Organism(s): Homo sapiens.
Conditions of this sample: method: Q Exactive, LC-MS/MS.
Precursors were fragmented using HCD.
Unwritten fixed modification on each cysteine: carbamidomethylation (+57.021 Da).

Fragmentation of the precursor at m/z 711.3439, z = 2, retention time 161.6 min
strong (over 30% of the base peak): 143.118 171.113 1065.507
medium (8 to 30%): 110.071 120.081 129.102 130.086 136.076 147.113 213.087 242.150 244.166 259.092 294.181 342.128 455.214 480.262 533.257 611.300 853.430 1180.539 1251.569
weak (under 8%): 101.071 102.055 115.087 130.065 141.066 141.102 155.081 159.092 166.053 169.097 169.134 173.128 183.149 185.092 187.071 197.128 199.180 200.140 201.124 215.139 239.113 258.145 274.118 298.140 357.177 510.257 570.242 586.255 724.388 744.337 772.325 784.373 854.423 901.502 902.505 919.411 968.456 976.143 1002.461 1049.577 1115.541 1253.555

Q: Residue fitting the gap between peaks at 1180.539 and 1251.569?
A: Peak-to-peak difference 71.030; matches alanine (A), residue mass 71.037.

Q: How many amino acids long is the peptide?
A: Residue count: 12.

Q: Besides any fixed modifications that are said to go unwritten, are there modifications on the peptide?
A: None to report.

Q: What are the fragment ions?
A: 147.113 [y1]; 294.181 [y2]; 480.262 [y3]; 611.300 [y4]; 724.388 [y5]; 853.430 [y6]; 968.456 [y7]; 1065.507 [y8]; 533.257 [y8^2+]; 1180.539 [y9]; 1251.569 [y10]; 171.113 [b2]; 242.150 [b3]; 357.177 [b4]; 129.102 [y1-H2O]; 130.086 [y1-NH3]; 143.118 [a2]; 185.092 [int(DP-CO)]; 187.071 [int(AD)]; 213.087 [int(DP)]; 342.128 [int(PDE)]; 455.214 [int(PDEI)]; 586.255 [int(PDEIM)]; 102.055 [immonium E]; 120.081 [immonium F]; 159.092 [immonium W]

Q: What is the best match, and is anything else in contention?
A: GIADPDEIMWFK
Match confidence: 0.99

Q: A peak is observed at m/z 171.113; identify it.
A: The signal at m/z 171.113 corresponds to b2, namely the first 2 residues (GI), charge 1+.

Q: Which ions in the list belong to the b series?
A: b2, b3 and b4.

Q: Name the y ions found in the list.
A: y1, y2, y3, y4, y5, y6, y7, y8, y9 and y10.